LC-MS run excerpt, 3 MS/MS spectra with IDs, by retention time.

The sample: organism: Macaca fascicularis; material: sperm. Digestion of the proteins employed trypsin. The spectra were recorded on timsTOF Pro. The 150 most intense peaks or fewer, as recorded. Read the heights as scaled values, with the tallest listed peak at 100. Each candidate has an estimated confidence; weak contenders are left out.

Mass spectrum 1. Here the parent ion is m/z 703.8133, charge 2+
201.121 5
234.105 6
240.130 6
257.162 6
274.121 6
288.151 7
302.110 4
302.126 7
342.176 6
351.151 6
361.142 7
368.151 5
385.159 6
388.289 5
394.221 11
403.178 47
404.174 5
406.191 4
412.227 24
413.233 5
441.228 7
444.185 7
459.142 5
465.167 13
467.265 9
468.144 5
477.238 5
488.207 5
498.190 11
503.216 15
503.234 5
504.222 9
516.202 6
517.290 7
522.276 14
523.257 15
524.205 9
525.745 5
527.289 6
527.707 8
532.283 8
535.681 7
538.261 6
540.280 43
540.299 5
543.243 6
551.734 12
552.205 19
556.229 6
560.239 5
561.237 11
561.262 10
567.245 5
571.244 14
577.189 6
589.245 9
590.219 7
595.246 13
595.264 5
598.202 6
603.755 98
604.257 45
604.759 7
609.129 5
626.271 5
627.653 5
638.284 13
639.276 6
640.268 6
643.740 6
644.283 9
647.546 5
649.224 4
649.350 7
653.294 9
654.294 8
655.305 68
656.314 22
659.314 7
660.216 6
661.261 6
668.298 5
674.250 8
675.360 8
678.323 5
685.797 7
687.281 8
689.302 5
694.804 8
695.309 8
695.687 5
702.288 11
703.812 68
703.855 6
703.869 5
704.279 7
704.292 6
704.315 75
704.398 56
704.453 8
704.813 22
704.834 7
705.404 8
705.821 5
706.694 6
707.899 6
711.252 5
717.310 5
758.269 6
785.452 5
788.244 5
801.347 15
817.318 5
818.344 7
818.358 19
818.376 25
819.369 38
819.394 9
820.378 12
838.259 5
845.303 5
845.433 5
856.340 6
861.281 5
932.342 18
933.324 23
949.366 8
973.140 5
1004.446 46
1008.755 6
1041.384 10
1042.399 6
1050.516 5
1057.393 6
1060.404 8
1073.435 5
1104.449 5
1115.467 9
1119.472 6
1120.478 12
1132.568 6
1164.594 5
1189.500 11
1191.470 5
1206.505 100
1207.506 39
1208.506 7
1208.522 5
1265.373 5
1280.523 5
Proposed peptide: TVSDWYDQHQK, probability 99%
Theoretical neutral mass: 1405.6262 Da | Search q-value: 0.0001
Peaks accounted for:
y9	1206.505
y9(2+)	603.755
p(2+)	703.812
y5	655.305
b4	403.178
y7	1004.446
y9(2+) isotope	604.257
y4	540.280
y9 isotope	1207.506
y6	818.376
y3	412.227
internal SDWY	552.205
y6-NH3	801.347
y4-NH3	523.257
b5-H2O	571.244
y4-H2O	522.276
y9-NH3(2+)	595.246
y5-NH3	638.284
y8-NH3(2+)	551.734
a5	561.262
y10(2+)	653.294
b5	589.245
y10-H2O(2+)	644.283
p-H2O(2+)	694.804
p-H2O(2+) isotope	695.309
y9 2nd isotope	1208.506
b3	288.151
y9(2+) 2nd isotope	604.759
y8	1119.472
y8(2+)	560.239
y3 isotope	413.233
internal VSDW	488.207
b2	201.121
internal DW	302.110

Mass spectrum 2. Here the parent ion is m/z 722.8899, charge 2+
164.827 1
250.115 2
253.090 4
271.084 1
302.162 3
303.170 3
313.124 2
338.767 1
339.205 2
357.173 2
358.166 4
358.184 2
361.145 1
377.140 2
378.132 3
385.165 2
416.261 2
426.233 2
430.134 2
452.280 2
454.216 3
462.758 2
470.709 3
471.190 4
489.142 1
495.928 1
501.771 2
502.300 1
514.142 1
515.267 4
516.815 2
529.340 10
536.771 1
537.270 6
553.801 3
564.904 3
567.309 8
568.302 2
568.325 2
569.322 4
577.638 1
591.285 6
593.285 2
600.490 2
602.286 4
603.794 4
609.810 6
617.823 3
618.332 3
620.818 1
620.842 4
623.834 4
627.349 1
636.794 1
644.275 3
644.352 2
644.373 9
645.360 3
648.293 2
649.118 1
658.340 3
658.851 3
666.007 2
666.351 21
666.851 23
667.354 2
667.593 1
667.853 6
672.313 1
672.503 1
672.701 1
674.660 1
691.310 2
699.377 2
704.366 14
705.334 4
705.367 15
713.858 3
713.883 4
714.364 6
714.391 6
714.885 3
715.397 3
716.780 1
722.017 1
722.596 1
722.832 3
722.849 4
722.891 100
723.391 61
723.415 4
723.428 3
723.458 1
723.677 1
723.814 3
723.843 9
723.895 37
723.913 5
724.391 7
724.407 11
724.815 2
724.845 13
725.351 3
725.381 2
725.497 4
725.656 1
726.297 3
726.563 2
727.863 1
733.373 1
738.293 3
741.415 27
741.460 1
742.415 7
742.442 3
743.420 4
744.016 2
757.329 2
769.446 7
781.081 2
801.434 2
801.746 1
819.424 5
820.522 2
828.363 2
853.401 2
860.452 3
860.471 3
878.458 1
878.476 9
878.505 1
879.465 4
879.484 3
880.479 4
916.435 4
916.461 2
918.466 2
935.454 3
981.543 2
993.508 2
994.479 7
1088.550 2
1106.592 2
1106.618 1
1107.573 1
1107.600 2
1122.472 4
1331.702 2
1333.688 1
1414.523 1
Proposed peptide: LPQLDHPN[Deamidated]LIQR, probability 99%
Theoretical neutral mass: 1443.7834 Da | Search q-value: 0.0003
Peaks accounted for:
p(2+)	722.891
p(2+) isotope	723.391
y6	741.415
y11(2+) isotope	666.851
y11(2+)	666.351
b6	704.366
y4	529.340
y7	878.476
y5	644.373
b5	567.309
y6 isotope	742.415
internal PQLDH	591.285
p-NH3(2+)	714.391
p-H2O(2+)	713.883
b9(2+)	515.267
y6 2nd isotope	743.420
y10(2+)	617.823
y9(2+)	553.801
y7 isotope	879.484
y2	303.170
y3	416.261
b7	801.434
y11	1331.702
internal QLD	357.173
y9 isotope	1107.600
b8	916.461
b4	452.280
y8	993.508
b3	339.205
y11(2+) 2nd isotope	667.354
y9	1106.592
y5-NH3	627.349

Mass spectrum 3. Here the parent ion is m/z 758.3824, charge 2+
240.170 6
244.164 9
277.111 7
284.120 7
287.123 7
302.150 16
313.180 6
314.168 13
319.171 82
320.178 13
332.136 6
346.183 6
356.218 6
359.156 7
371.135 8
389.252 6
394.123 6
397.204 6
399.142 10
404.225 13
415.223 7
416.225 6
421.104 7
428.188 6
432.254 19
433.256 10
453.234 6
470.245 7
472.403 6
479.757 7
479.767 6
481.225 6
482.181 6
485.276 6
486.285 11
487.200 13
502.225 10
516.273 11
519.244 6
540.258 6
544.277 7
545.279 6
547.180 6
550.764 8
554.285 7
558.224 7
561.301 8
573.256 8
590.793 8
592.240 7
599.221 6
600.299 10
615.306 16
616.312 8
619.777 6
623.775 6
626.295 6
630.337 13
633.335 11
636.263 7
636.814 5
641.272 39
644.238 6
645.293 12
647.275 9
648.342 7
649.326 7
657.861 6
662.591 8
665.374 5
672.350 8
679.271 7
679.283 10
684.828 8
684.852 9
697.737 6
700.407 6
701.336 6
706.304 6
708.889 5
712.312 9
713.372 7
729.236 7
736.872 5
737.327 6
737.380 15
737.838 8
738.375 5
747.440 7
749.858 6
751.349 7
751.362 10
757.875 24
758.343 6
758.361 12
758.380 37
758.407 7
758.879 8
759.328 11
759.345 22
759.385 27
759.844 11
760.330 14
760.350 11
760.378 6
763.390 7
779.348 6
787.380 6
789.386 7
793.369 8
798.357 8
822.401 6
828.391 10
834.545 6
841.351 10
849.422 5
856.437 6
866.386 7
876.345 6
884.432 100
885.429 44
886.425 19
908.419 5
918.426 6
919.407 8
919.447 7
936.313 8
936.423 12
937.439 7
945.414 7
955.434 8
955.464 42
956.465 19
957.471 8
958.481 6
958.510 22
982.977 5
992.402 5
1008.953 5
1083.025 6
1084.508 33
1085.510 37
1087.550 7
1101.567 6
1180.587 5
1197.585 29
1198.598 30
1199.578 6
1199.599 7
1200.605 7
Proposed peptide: FK[Carbamyl]LEAPDADELPK, probability 90%
Theoretical neutral mass: 1514.7617 Da
Peaks accounted for:
y8	884.432
b2	319.171
y8 isotope	885.429
y9	955.464
internal PDADEL	641.272
p(2+)	758.380
y10 isotope	1085.510
y10	1084.508
y11 isotope	1198.598
y11	1197.585
b3	432.254
y8 2nd isotope	886.425
y9 isotope	956.465
b5-NH3	615.306
b2-NH3	302.150
internal LEA	314.168
y4	486.285
b3 isotope	433.256
y12(2+)	684.852
y2	244.164
y11-NH3(2+)	590.793
b4	561.301
b5-NH3 isotope	616.312
y6	672.350
p(2+) isotope	758.879
y9 2nd isotope	957.471
internal APD	284.120
y9-H2O	937.439
b4-NH3	544.277
b3-NH3	415.223
y11 2nd isotope	1199.599
y11 3rd isotope	1200.605
p-NH3(2+)	749.858
y7	787.380
y9 3rd isotope	958.481
b11(2+)	636.814